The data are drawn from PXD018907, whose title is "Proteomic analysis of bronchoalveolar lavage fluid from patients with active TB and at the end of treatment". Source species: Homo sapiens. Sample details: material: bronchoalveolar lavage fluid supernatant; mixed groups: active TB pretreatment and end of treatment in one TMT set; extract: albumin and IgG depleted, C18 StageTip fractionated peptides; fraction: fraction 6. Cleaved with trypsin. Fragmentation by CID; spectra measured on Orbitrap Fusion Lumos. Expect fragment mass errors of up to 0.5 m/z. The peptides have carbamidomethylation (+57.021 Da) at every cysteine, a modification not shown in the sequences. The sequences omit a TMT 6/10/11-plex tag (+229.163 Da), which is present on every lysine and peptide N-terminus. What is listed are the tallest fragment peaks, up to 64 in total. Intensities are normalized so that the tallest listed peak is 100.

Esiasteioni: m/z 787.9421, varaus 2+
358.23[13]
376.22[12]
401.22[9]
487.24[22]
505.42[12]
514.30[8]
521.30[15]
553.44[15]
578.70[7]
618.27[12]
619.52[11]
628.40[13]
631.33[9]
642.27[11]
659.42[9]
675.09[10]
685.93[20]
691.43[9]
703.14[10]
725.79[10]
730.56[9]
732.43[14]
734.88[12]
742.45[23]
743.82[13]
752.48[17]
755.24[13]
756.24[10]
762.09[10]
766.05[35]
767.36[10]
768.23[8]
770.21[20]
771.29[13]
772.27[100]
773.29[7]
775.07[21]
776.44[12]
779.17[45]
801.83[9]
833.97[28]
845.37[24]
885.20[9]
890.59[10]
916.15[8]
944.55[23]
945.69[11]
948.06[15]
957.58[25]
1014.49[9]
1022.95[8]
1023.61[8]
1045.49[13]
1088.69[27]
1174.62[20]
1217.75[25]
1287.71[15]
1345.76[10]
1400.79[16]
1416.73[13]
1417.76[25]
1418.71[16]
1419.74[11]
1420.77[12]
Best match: QEMGGIVTELIR
Confidence in the match: confident
Close rivals: none
PTMs: only the fixed ones; Monoisotopic mass: 1573.8701 Da; Intensity explained: 33%; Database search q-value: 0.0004; Protein match: CD82 antigen (CD82, P27701); Protein positions: 115-126; Taxon: Homo sapiens; Order taken from the database: none
Peak labels: 358.23 is b1 | 401.22 is y3 | 487.24 is b2 | 618.27 is b3 | 631.33 is y5 | 730.56 is y6 | 732.43 is b5 | 779.17 is precursor-H2O(2+) | 845.37 is b6 | 944.55 is b7 | 945.69 is b7 isotope | 957.58 is y9 | 1045.49 is b8 | 1088.69 is y10 | 1174.62 is b9 | 1217.75 is y11 | 1287.71 is b10 | 1400.79 is b11